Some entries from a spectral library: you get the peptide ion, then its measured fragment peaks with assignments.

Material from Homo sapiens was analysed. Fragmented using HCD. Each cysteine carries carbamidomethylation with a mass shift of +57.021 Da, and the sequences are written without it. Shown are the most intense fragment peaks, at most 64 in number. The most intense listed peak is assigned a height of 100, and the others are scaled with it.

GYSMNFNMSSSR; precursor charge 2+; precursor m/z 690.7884
101.071; 8%
102.055; 4%
104.053; 24% M immonium
110.072; 19%
112.087; 8% R-17 immonium
120.081; 51% F immonium
127.087; 11%
129.066; 3%
129.102; 19%
136.076; 75% Y immonium
143.082; 14%
147.113; 7%
155.081; 7%
158.093; 10% y1-17
159.113; 8%
175.119; 38% y1
187.108; 12%
191.085; 17% internal SM-28
193.097; 80% a2
200.139; 9%
201.123; 7%
215.103; 14%
219.080; 7% internal SM
221.092; 34% b2
228.134; 8%
231.098; 24%
234.123; 4% internal NF-28
245.124; 4% y2-17
246.091; 12% internal MN
257.124; 11%
262.118; 9% internal NF
262.151; 10% y2
290.113; 25% b3-18
308.124; 31% b3
333.122; 8% internal SMN
345.156; 8%
349.183; 12% y3
359.135; 4%
362.171; 35%
419.189; 4% y4-17
436.215; 42% y4
508.187; 4%
536.180; 4% b5-17
567.256; 36% y5
613.285; 4%
633.310; 4%
664.271; 11% y6-17
681.298; 72% y6
681.848; 17%
713.297; 7%
734.307; 4%
748.931; 7%
783.375; 14%
828.367; 63% y7
838.351; 4%
924.399; 6% y8-18
925.384; 10% y8-17
942.409; 100% y8
952.479; 7%
979.471; 7%
1073.448; 35% y9
1143.458; 8% y10-17
1160.481; 47% y10
1205.600; 16%
Estimated probability: 99%

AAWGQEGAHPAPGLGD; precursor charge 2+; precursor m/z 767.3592
115.055; 1%
115.087; 2% a2
117.058; 1%
130.065; 5%
132.081; 5%
155.082; 8% internal PG
159.092; 55% W immonium
159.105; 2%
169.076; 1%
170.061; 1%
171.113; 3% internal GL
172.110; 1%
186.088; 1% internal GQ
187.087; 11%
191.067; 6% y2
240.173; 1%
244.109; 2% internal WG
258.125; 2% internal AW
268.167; 10% internal PGL
284.140; 2%
286.349; 1%
288.150; 1%
297.194; 2%
304.152; 3% y3
315.137; 1%
325.188; 3% internal PGLG
329.162; 9% b3
351.147; 1%
355.142; 2%
372.167; 6% internal WGQ
386.182; 11% b4
434.215; 4%
436.256; 1% internal PAPGL
440.215; 2% y5-18
458.226; 100% y5
497.214; 4% b5-17
501.210; 3% internal WGQE
514.240; 2% b5
521.498; 1%
529.263; 2% y6
580.251; 2%
598.265; 2%
626.322; 19% y7
640.532; 1%
643.282; 6% b6
696.321; 6% y14^2+
745.362; 2% y8-18
748.337; 5%
754.314; 1% b8-17
758.856; 2% prec-17^2+
763.372; 6% y8
764.385; 1%
834.414; 2% y9
891.435; 30% y10
908.403; 13% b9
934.418; 9%
1002.471; 6% y11-18
1020.478; 15% y11
1048.500; 5% a11
1076.492; 38% b11
1106.440; 1%
1131.521; 5% y12-17
1205.561; 27% y13
1230.560; 2% b13
Estimated probability: 99%